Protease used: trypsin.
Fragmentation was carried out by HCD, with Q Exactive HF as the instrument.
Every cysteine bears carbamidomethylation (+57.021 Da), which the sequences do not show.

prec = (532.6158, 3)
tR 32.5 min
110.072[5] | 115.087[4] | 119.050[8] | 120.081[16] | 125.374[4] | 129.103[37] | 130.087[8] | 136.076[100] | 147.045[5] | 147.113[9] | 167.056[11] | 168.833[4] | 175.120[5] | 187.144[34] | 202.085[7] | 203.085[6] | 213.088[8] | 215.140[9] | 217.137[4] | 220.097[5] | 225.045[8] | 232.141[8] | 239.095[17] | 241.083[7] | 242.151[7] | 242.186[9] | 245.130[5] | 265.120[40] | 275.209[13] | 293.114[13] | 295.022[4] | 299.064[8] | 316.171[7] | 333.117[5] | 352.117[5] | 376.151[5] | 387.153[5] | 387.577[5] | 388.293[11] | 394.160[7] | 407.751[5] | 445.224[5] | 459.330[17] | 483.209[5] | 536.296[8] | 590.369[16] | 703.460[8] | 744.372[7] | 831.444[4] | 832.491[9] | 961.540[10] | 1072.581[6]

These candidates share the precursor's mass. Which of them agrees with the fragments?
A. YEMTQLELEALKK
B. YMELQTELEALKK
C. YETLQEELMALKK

C
Count of matched b and y ions: 5 for A, 4 for B and 10 for C.

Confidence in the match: very strong
Assigned peaks: y1-18 at 129.103, y1-17 at 130.087, Y immonium at 136.076, y1 at 147.113, internal TL-28 at 187.144, internal MA at 203.085, internal TL at 215.140, internal LQ at 242.151, internal LK at 242.186, a2 at 265.120, y2 at 275.209, b2 at 293.114, internal LMA at 316.171, b3-18 at 376.151, internal QEE at 387.153, y3 at 388.293, b3 at 394.160, y7-18(2+) at 407.751, y4 at 459.330, y9-18(2+) at 536.296, y5 at 590.369, y6 at 703.460, y7 at 832.491, y8 at 961.540, y9-17 at 1072.581